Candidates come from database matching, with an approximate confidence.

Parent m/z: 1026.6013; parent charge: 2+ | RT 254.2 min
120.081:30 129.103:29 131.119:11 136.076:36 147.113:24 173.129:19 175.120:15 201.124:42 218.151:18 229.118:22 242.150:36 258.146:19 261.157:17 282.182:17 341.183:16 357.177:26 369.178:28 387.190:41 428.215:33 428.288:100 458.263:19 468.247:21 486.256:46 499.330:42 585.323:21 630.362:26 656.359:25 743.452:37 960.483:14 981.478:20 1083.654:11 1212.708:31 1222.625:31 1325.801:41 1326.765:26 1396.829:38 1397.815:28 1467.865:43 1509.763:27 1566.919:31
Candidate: EVTGVVAALEQLVLMAPLAK - secure, 99%
Modified residues: none; Chemical formula: C93H162N22O27S; Calculated monoisotopic mass: 2051.1700 Da; Mass error: +8.8 ppm; Cleavages seen: 14 of 19; Source protein: E3 ubiquitin-protein ligase RNF10 (RNF10, Q8N5U6); Location: 391-410; Taxon: Homo sapiens; Precursor neutral mass: 2051.188 Da; Order not shown by the fragments: E1-V2, T3-G4, Q11-V13, P17-L18
Peak assignments:
428.29 → y4
486.26 → b5
1467.87 → y14
499.33 → y5
201.12 → a2
387.19 → b4
1325.80 → y12
1396.83 → y13
743.45 → y7
242.15 → int. QL
1566.92 → y15
1212.71 → y11
129.10 → y1-H2O
369.18 → b4-H2O
630.36 → y6
656.36 → b7
147.11 → y1
229.12 → b2
468.25 → b5-H2O
585.32 → b6
258.15 → int. VTG
458.26 → a5
218.15 → y2
282.18 → int. APL
1083.65 → y10

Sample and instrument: Material from Homo sapiens was analysed. Experimental condition: material: cell line; strain: IGROV1. Proteins were cut into peptides with trypsin. Tandem mass spectra were obtained by HCD.